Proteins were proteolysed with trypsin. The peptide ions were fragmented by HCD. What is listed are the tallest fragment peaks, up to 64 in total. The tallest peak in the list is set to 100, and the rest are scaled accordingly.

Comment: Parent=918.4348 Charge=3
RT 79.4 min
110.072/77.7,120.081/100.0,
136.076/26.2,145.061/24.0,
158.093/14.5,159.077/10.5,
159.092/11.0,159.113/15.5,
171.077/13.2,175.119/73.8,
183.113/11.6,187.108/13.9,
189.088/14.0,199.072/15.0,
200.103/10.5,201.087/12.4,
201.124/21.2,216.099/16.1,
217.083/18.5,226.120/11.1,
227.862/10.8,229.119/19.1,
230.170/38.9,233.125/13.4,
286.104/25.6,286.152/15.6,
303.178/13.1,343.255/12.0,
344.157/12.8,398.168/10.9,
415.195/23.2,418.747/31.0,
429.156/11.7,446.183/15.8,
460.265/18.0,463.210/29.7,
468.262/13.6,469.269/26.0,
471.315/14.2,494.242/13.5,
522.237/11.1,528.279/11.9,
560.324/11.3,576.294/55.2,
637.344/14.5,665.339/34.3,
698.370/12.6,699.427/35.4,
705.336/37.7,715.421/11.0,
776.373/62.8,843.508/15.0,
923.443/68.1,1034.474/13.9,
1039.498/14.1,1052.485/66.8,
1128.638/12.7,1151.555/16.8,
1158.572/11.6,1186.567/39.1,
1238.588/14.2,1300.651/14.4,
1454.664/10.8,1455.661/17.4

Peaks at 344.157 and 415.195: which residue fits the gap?
The separation is 71.038, consistent with alanine (A) at residue mass 71.037.

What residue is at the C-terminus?
Arginine [R].

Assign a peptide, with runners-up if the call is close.
SGAQAIHPGYGFLSESVEFAELC[+57.0215]QR
Reliability: almost certain
Also possible: none

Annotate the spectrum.
- 175.12: y1
- 303.18: y2
- 463.21: y3
- 576.29: y4
- 705.34: y5
- 776.37: y6
- 923.44: y7
- 1052.49: y8
- 1151.56: y9
- 1238.59: y10
- 1454.66: y12
- 145.06: b2
- 216.10: b3
- 344.16: b4
- 415.20: b5
- 528.28: b6
- 665.34: b7
- 1039.50: b11
- 1186.57: b12
- 158.09: y1-NH3
- 286.15: y2-NH3
- 446.18: y3-NH3
- 1034.47: y8-H2O
- 398.17: b5-NH3
- 637.34: a7
- 1158.57: a12
- 159.11: SV-CO internal
- 183.11: LS-H2O internal
- 187.11: SV internal
- 189.09: SE-CO internal
- 199.07: SE-H2O internal
- 200.10: AQ internal
- 201.09: AE internal
- 201.12: LS internal
- 217.08: SE internal
- 229.12: VE internal
- 522.24: PGYGF internal
- 110.07: H immonium
- 120.08: F immonium
- 136.08: Y immonium
- 1455.66: y12 13C